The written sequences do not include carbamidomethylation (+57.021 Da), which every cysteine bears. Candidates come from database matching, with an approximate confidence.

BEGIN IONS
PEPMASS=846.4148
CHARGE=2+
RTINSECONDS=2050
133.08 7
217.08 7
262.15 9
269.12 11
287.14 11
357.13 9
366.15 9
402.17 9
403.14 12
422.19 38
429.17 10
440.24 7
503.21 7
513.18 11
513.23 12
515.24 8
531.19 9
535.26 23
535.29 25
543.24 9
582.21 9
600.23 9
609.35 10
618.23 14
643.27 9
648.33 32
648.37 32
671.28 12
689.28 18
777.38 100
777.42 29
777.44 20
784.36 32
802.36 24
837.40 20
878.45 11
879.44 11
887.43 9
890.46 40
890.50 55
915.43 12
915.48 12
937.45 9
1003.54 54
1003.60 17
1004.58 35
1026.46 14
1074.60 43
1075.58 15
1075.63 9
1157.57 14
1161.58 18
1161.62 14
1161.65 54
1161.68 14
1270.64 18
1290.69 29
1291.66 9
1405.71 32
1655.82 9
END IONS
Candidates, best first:
1) GAGTDESALIEILCSR (99%)
Chemical formula: C69H118N20O27S
Precursor error: -2.7 ppm
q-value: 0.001
Ions assigned: TD internal at 217.08, y2 at 262.15, b4-H2O at 269.12, b4 at 287.14, b5 at 402.17, GTDE internal at 403.14, y3 at 422.19, a6 at 503.21, b6-H2O at 513.18, b6 at 531.19, y4 at 535.26, b7-H2O at 600.23, b7 at 618.23, y5 at 648.37, b8-H2O at 671.28, b8 at 689.28, y6 at 777.38, b9-H2O at 784.36, b9 at 802.36, precursor-H2O++ at 837.40, y7 at 890.46, b10 at 915.43, y8 at 1003.54, b11-H2O at 1026.46, y9 at 1074.60, b12 at 1157.57, y10 at 1161.62, b13 at 1270.64, y11 at 1290.69, y12 at 1405.71

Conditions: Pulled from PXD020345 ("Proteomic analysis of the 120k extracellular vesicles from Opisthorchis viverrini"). Sampled organism(s): Opisthorchis viverrini. Recorded for this sample: material: 120k extracellular vesicles from adult worm excretory/secretory products; medium: RPMI 1640 with 1% glucose; extract: intravesicular cargo proteins (sonication release); fraction: gel slice 1. The proteins had been digested by trypsin. Analysis was carried out on TripleTOF 6600.